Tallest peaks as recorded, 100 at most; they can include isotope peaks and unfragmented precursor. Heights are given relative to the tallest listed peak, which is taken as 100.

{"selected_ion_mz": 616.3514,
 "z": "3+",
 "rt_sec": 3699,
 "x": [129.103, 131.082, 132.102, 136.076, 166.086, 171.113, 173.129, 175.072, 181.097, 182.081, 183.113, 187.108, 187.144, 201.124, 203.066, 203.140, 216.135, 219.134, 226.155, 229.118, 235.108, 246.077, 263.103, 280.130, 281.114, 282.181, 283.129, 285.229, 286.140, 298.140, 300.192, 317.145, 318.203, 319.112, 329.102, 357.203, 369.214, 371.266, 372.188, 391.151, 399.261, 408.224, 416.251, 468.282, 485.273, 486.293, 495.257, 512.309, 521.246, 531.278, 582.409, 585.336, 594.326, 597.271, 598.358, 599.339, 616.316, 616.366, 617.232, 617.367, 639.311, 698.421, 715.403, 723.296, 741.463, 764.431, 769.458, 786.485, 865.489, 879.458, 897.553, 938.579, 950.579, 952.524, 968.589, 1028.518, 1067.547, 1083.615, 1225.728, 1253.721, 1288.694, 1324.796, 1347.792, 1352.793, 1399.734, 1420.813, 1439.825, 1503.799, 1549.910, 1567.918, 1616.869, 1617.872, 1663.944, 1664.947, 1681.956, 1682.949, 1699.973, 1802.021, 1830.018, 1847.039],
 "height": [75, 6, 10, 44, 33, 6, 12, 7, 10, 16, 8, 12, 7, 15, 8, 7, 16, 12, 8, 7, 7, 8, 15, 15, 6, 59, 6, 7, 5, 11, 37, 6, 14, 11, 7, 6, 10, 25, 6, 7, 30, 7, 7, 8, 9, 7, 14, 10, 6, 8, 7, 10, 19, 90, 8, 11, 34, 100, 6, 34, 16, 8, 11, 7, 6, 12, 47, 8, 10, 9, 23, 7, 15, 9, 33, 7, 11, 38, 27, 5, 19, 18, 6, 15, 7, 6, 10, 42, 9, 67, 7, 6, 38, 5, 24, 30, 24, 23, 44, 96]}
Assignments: 166.09 y1 +F, 280.13 y2 +N, 408.22 y3 +K, 495.26 y4 +S, 594.33 y5 +V, 764.43 y7 +GI, 879.46 y8 +D, 203.07 b2 +DS, 585.34 b5 +ILR, 698.42 b6 +L, 769.46 b7 +A, 897.55 b8 +K, 968.59 b9 +A, 1083.62 b10 +D, 1253.72 b12 +GI, 1352.79 b13 +V, 1439.83 b14 +S, 1567.92 b15 +K, 1681.96 b16 +N, 263.10 y2-NH3, 298.14 b3-H2O, 950.58 b9-H2O, 1549.91 b15-H2O, 1663.94 b16-H2O, 175.07 a2, 741.46 a7, 1225.73 a12, 1324.80 a13, 1847.04 p, 282.18 int. IVS-H2O, 286.14 int. DGI, 300.19 int. IVS, 372.19 int. KADG, 1664.95 b16-H2O M+1, 1682.95 b16 M+1
Rank 1: DSILRLAKADGIVSKNF (confident, 99%)
Formula: C82H139N23O25; Precursor error: +0.6 ppm; Share of listed intensity explained: 43%; Bond coverage: 12 of 16; Observed mass: 1846.032 Da; Order taken from the database: D1-S2, I3-R5, G11-I12

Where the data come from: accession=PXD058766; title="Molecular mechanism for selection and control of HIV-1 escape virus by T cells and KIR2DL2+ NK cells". The study's record names Homo sapiens and Human immunodeficiency virus 1. Sample details: strain: CD4.221-C*12:02; material: B lymphoblastoid cells; treatment: HIV-1 NL4-3 PolV472A infection; genotype: virus Pol V472A mutant; time: 3 days post infection; extract: HLA class I peptides (W6/32 immunoprecipitation); fraction: even fraction pool. Measurement was carried out with no protease digestion. Tandem mass spectra were obtained on Q Exactive HF.